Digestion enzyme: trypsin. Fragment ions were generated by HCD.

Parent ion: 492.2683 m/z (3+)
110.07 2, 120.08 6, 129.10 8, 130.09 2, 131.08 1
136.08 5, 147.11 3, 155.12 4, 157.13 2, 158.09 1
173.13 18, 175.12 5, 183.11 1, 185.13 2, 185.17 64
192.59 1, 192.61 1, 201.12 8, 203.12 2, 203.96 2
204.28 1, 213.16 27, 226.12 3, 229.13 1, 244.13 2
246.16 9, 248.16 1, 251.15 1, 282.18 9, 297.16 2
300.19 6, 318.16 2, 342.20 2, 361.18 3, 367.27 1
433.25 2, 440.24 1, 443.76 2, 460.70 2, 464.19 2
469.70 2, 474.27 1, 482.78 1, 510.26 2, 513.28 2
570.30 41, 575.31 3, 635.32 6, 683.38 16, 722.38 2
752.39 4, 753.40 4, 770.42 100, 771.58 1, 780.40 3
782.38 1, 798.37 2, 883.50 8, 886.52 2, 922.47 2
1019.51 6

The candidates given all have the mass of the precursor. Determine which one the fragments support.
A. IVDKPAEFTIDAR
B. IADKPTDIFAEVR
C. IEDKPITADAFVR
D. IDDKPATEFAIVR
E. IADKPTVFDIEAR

A.

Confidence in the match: 0.99
Marked peaks:
y1 175.12
y2 246.16
y3 361.18
y4 474.27
y5 575.31
y6 722.38
y8 922.47
y9 1019.51
y9++ 510.26
b2 213.16
b7 753.40
y1-NH3 158.09
y2-NH3 229.13
a2 185.17
a3 300.19
imm(F) 120.08